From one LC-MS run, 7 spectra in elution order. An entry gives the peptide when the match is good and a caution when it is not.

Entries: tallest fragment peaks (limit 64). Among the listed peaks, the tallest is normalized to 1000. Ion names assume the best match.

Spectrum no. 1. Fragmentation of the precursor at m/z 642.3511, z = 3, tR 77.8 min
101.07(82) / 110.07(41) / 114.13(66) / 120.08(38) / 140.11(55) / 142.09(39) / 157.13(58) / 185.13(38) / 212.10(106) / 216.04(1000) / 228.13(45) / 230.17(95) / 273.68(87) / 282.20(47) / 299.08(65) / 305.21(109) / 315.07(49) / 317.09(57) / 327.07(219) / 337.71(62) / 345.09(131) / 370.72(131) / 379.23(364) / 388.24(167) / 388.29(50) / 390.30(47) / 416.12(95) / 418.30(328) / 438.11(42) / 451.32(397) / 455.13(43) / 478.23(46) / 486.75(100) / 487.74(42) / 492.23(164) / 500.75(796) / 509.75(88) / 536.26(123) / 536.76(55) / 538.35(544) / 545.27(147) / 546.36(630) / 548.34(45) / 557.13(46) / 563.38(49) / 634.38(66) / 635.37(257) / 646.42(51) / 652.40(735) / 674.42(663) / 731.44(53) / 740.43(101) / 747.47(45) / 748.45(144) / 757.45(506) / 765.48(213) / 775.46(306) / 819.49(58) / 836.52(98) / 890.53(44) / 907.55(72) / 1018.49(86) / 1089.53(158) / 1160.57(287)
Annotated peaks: {"451.32": "y1 +K[TMTpro]", "538.35": "y2 +S", "652.40": "y3 +N", "765.48": "y4 +L", "836.52": "y5 +A", "907.55": "y6 +A", "418.30": "b1 +[TMTpro]-L", "546.36": "b2 +Q", "674.42": "b3 +Q", "775.46": "b4 +T", "1018.49": "b5 +Y[Phospho]", "1089.53": "b6 +A", "1160.57": "b7 +A", "634.38": "y3-H2O", "635.37": "y3-NH3", "747.47": "y4-H2O", "748.45": "y4-NH3", "819.49": "y5-NH3", "890.53": "y6-NH3", "757.45": "b4-H2O", "390.30": "a1", "646.42": "a3", "157.13": "int AL-CO", "185.13": "int AL", "228.13": "int LN", "315.07": "int Y[Phospho]A", "317.09": "int TY[Phospho]-CO", "327.07": "int TY[Phospho]-H2O", "345.09": "int TY[Phospho]", "416.12": "int TY[Phospho]A", "101.07": "imm(Q)", "216.04": "imm(Y(ph))", "305.21": "tag ion"}
Assignment: [TMTpro]-LQQTY[Phospho]AALNSK[TMTpro]
Reliability: near certain
Also possible: -
Formula: C70[13C]14H140N17[15N]4O27P; Bonds covered: 10 of 10; Neutral mass: 1924.031 Da

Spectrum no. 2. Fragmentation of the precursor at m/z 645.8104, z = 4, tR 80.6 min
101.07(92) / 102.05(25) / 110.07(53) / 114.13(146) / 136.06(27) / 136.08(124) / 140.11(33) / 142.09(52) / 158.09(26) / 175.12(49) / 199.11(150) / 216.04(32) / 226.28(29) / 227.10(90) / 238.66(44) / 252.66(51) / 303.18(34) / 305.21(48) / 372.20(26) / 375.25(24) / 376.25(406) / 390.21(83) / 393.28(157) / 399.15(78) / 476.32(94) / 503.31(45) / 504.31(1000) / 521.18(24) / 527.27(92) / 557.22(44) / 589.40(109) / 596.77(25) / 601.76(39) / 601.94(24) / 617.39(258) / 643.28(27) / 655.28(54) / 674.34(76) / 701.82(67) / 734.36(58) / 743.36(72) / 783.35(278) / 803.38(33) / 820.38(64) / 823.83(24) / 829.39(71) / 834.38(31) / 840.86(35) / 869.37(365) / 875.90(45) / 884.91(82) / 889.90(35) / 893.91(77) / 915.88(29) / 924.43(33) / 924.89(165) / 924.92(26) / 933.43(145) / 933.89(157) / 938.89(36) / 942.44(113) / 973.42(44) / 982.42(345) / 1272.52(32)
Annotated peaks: {"175.12": "y1 +R", "303.18": "y3 +AG", "390.21": "y4 +S", "527.27": "y5 +H", "674.34": "y6 +F", "803.38": "y7 +E", "701.82": "y11(2+)", "783.35": "y12(2+) +Y", "840.86": "y13(2+) +D", "869.37": "y14(2+) +G", "933.89": "y15(2+) +E", "982.42": "y16(2+) +P", "655.28": "y16(3+)", "376.25": "b1 +[TMTpro]-A", "504.31": "b2 +Q", "617.39": "b3 +I", "158.09": "y1-NH3", "372.20": "y4-H2O", "1272.52": "y10-NH3", "734.36": "y12-H3PO4(2+)", "820.38": "y14-H3PO4(2+)", "884.91": "y15-H3PO4(2+)", "924.89": "y15-H2O(2+)", "933.43": "y16-H3PO4(2+)", "973.42": "y16-H2O(2+)", "476.32": "a2", "589.40": "a3", "199.11": "int PE-CO", "227.10": "int PE", "399.15": "int PEGD", "101.07": "imm(Q)", "102.05": "imm(E)", "110.07": "imm(H)", "136.08": "imm(Y)", "305.21": "tag ion"}
Assignment: [TMTpro]-AQIPEGDYLS[Phospho]YREFHSAGR
Reliability: toss-up
Also possible: [TMTpro]-AQIPEGDYLSY[Phospho]REFHSAGR [toss-up]
Localization is not certain.
Neutral mass: 2579.212 Da

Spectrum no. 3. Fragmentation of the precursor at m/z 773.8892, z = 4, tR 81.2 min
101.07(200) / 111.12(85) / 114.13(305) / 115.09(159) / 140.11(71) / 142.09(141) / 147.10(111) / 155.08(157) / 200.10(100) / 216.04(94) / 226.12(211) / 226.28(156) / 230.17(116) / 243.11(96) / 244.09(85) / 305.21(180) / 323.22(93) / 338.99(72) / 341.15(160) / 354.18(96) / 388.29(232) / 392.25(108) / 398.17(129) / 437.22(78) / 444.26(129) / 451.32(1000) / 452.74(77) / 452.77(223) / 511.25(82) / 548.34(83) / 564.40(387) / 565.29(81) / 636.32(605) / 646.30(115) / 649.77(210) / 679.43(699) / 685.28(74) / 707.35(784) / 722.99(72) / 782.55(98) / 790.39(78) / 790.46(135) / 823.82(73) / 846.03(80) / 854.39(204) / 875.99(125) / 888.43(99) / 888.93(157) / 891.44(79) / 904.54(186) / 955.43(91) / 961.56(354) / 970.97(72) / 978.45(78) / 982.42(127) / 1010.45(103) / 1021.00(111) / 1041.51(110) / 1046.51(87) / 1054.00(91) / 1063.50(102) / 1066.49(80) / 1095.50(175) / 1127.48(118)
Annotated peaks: {"451.32": "y1 +K[TMTpro]", "564.40": "y2 +L", "679.43": "y3 +D", "904.54": "y5 +PQ", "452.77": "y5(2+)", "961.56": "y6 +G", "392.25": "b1 +[TMTpro]-S", "636.32": "b3 +ED", "707.35": "b4 +A", "854.39": "b5 +M[Oxidation]", "955.43": "b6 +T", "1127.48": "b8 +GD", "888.43": "b11(2+) +TDK[TMTpro]", "1066.49": "b13(2+) +Y[Phospho]L", "790.46": "y4-NH3", "444.26": "y5-NH3(2+)", "790.39": "b5-CH4SO", "891.44": "b6-CH4SO", "155.08": "int GP", "226.12": "int PQ", "244.09": "int QD", "341.15": "int PQD", "398.17": "int GPQD", "548.34": "int DK[TMTpro]", "101.07": "imm(Q)", "216.04": "imm(Y(ph))", "305.21": "tag ion", "888.93": "b11(2+)+i"}
Assignment: [TMTpro]-SEDAM[Oxidation]TGDTDK[TMTpro]Y[Phospho]LGPQDLK[TMTpro]
Reliability: near certain
Also possible: -
Formula: C111[13C]21H214N25[15N]6O48PS; Bonds covered: 12 of 18; Neutral mass: 3091.528 Da

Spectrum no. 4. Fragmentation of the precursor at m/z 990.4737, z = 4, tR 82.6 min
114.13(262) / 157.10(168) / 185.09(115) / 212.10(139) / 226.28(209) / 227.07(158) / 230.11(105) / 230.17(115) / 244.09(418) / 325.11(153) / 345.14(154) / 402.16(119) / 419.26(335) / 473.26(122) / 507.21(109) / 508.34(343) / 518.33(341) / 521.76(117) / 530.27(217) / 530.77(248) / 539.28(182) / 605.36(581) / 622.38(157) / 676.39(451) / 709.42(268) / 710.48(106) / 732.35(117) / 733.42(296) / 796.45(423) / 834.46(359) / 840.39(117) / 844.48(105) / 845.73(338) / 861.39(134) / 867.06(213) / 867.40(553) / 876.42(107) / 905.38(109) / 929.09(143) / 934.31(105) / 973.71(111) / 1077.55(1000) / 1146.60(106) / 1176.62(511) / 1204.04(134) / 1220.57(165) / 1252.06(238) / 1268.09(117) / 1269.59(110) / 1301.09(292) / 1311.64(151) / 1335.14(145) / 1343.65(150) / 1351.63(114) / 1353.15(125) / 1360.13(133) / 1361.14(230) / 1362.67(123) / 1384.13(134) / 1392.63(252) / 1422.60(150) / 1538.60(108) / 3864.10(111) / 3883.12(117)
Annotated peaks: {"508.34": "y2 +GK[TMTpro]", "622.38": "y3 +N", "709.42": "y4 +S", "796.45": "y5 +S", "867.06": "y20(3+)", "419.26": "b1 +[TMTpro]-N", "518.33": "b2 +V", "605.36": "b3 +S", "676.39": "b4 +A", "733.42": "b5 +G", "834.46": "b6 +T", "1077.55": "b8 +QD", "1176.62": "b9 +V", "1343.65": "y10-H3PO4", "212.10": "int AGT-H2O", "230.11": "int AGT", "345.14": "int TQD", "402.16": "int GTQD", "867.40": "y20(3+)+i"}
Assignment: [TMTpro]-NVSAGTQDVPSPPSDYVERVDS[Phospho]PM[Oxidation]AYSSNGK[TMTpro]
Reliability: long shot
Also possible: [TMTpro]-NVSAGTQDVPSPPSDYVERVDSPM[Oxidation]AY[Phospho]SSNGK[TMTpro] [long shot]; [TMTpro]-NVSAGTQDVPSPPSDY[Phospho]VERVDSPM[Oxidation]AYSSNGK[TMTpro] [long shot]; [TMTpro]-NVSAGTQDVPS[Phospho]PPSDYVERVDSPM[Oxidation]AYSSNGK[TMTpro] [long shot]
Localization is not certain.
Neutral mass: 3957.866 Da

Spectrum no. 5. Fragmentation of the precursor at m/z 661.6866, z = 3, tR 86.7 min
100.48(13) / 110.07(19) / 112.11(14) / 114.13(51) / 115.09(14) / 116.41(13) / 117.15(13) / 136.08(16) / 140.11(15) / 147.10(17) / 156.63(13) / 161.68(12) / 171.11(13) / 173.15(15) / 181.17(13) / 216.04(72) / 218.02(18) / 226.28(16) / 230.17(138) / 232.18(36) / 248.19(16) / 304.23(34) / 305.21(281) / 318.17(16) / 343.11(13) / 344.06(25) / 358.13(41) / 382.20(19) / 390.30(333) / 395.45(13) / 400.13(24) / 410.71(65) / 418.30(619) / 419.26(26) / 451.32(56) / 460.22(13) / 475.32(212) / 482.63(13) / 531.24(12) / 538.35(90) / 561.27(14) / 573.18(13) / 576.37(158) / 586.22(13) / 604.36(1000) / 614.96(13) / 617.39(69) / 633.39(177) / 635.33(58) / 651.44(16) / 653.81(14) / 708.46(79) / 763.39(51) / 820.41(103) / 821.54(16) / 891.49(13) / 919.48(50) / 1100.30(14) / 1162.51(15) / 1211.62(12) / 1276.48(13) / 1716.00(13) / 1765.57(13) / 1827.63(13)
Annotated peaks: {"451.32": "y1 +K[TMTpro]", "538.35": "y2 +S", "651.44": "y3 +L", "708.46": "y4 +G", "821.54": "y5 +L", "419.26": "b1 +[TMTpro]-N", "635.33": "b3 +TD", "763.39": "b4 +Q", "820.41": "b5 +G", "919.48": "b6 +V", "1162.51": "b7 +Y[Phospho]", "891.49": "a6", "136.08": "imm(Y)", "216.04": "imm(Y(ph))", "305.21": "tag ion"}
Assignment: [TMTpro]-NTDQGVY[Phospho]LGLSK[TMTpro]
Reliability: very likely
Also possible: -
Formula: C72[13C]14H142N17[15N]4O29P; Bonds covered: 10 of 11; Neutral mass: 1982.038 Da

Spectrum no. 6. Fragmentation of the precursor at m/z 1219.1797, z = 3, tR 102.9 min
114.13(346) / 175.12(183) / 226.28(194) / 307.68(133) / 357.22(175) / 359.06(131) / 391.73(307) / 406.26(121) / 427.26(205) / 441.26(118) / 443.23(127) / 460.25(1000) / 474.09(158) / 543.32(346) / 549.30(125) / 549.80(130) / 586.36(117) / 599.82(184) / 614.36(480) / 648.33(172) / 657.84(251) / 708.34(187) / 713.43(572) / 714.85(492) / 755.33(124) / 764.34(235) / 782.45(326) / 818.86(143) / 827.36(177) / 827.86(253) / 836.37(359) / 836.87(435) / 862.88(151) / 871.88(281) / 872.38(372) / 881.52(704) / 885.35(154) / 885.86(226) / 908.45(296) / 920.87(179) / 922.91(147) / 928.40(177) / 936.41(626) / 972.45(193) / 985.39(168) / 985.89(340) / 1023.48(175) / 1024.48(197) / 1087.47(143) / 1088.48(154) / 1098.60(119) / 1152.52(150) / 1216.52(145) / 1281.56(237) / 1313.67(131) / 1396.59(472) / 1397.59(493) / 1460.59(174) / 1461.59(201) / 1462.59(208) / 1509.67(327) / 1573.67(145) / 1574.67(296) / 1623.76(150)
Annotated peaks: {"175.12": "y1 +R", "460.25": "y4 +PST", "708.34": "y6 +TM[Oxidation]", "972.45": "y8 +TY", "1087.47": "y9 +D", "1216.52": "y10 +E", "1460.59": "y12 +DE", "1573.67": "y13 +I", "406.26": "b1 +[TMTpro]-T", "543.32": "b2 +H", "614.36": "b3 +A", "307.68": "b3(2+)", "713.43": "b4 +V", "357.22": "b4(2+)", "885.35": "b12(2+)", "920.87": "b13(2+) +A", "985.39": "b14(2+) +E", "443.23": "y4-NH3", "908.45": "y8-CH4SO", "1023.48": "y9-CH4SO", "1152.52": "y10-CH4SO", "1281.56": "y11-CH4SO", "1396.59": "y12-CH4SO", "1509.67": "y13-CH4SO", "782.45": "b5-H3PO4", "391.73": "b5-H3PO4(2+)", "881.52": "b6-H3PO4", "441.26": "b6-H3PO4(2+)", "549.30": "b8-H3PO4(2+)", "599.82": "b9-H3PO4(2+)", "1313.67": "b10-H3PO4", "714.85": "b11-H3PO4(2+)", "836.37": "b12-H3PO4(2+)", "871.88": "b13-H3PO4(2+)", "936.41": "b14-H3PO4(2+)", "586.36": "a3", "359.06": "int DY[Phospho]", "474.09": "int DDY[Phospho]", "549.80": "b8-H3PO4(2+)+i", "836.87": "b12-H3PO4(2+)+i", "872.38": "b13-H3PO4(2+)+i", "885.86": "b12(2+)+i", "985.89": "b14(2+)+i", "1024.48": "y9-CH4SO+i", "1088.48": "y9+i", "1397.59": "y12-CH4SO+i", "1461.59": "y12+i", "1462.59": "y12+2i"}
Assignment: [TMTpro]-THAVS[Phospho]VSETDDY[Phospho]AEIIDEEDTYTM[Oxidation]PSTR
Reliability: near certain
Also possible: -
Formula: C141[13C]7H230N34[15N]2O65P2S; Bonds covered: 15 of 27; Neutral mass: 3654.517 Da

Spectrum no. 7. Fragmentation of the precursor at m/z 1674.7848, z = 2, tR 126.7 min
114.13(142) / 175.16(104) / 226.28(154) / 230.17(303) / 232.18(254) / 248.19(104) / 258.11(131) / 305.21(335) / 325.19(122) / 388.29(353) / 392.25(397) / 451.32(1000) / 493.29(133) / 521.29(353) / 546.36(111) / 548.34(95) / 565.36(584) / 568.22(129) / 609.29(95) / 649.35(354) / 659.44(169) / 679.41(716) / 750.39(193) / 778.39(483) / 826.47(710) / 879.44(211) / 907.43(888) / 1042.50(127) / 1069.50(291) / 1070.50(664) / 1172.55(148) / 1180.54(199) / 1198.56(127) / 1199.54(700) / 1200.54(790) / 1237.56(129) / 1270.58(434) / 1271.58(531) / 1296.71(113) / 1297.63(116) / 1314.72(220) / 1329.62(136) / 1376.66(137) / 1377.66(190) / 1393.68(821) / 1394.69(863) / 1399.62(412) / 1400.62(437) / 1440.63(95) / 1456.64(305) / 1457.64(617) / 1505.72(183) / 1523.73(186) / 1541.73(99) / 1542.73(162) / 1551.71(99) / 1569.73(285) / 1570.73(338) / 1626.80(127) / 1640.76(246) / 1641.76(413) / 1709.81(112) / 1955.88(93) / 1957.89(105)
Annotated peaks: {"451.32": "y1 +K[TMTpro]", "565.36": "y2 +N", "679.41": "y3 +N", "826.47": "y4 +F", "1069.50": "y5 +Y[Phospho]", "1393.68": "y8 +PVQ", "392.25": "b1 +[TMTpro]-S", "521.29": "b2 +E", "649.35": "b3 +Q", "778.39": "b4 +E", "907.43": "b5 +E", "1070.50": "b6 +Y", "1199.54": "b7 +E", "1270.58": "b8 +A", "1399.62": "b9 +E", "1456.64": "b10 +G", "1569.73": "b11 +I", "1640.76": "b12 +A", "1955.88": "b14 +WE", "548.34": "y2-NH3", "1180.54": "y6-NH3", "1376.66": "y8-NH3", "1551.71": "b11-H2O", "493.29": "a2", "750.39": "a4", "879.44": "a5", "1042.50": "a6", "1541.73": "a11", "258.11": "int EQ", "325.19": "int PVQ", "568.22": "int PVQY[Phospho]", "305.21": "tag ion", "1200.54": "b7+i", "1271.58": "b8+i", "1377.66": "y8-NH3+i", "1394.69": "y8+i", "1400.62": "b9+i", "1542.73": "a11+i", "1570.73": "b11+i", "1641.76": "b12+i"}
Assignment: [TMTpro]-SEQEEYEAEGIAWEPVQY[Phospho]FNNK[TMTpro]
Reliability: near certain
Also possible: -
Formula: C135[13C]14H217N30[15N]4O51P; Bonds covered: 18 of 21; Neutral mass: 3347.555 Da

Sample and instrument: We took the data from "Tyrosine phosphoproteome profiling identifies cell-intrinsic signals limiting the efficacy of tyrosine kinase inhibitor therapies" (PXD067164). The sample is from Homo sapiens. Sample details: material: cultured cancer cells; medium: RPMI-1640 with 10% FBS; extract: phosphotyrosine peptide immunoprecipitation then Fe-NTA enrichment. Proteins were cut into peptides with trypsin. Measured on Orbitrap Exploris 480 (HCD).